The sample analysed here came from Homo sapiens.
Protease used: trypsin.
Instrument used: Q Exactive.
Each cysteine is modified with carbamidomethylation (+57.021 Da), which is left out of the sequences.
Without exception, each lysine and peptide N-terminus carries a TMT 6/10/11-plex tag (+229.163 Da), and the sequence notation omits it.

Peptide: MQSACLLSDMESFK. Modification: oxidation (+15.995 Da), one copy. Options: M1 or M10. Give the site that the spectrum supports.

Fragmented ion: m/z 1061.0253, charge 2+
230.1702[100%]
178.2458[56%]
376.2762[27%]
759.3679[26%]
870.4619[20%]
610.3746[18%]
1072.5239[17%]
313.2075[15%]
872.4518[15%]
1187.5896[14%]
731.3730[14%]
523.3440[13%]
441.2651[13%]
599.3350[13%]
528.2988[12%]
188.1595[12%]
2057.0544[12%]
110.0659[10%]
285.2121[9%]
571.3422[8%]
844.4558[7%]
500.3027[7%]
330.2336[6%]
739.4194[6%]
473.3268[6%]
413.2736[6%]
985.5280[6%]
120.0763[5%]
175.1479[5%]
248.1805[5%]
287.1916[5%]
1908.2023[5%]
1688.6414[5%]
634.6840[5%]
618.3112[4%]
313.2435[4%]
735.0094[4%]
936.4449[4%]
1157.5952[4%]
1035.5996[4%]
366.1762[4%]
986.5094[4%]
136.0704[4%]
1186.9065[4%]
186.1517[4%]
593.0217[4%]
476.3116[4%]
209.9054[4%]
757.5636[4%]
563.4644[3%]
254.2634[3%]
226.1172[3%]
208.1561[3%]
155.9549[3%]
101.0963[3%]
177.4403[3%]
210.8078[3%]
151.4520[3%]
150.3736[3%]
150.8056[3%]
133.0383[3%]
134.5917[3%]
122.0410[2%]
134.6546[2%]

Modification site M1, peptide M(+15.99)QSACLLSDMESFK. With the modification on M1 there is a fit to y5 at 870.4619, b6 at 936.4449 and y7 at 1072.5239; with it on M10 there is not.

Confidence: 0.99
Peak labels: 230.1702 tag ion | 376.2762 y1 | 441.2651 b2-CH4SO | 523.3440 y2 | 528.2988 b3-CH4SO | 599.3350 b4-CH4SO | 610.3746 y3 | 739.4194 y4 | 759.3679 b5-CH4SO | 870.4619 y5 | 872.4518 b6-CH4SO | 936.4449 b6 | 985.5280 b7-CH4SO | 1072.5239 y7 | 1187.5896 b9-CH4SO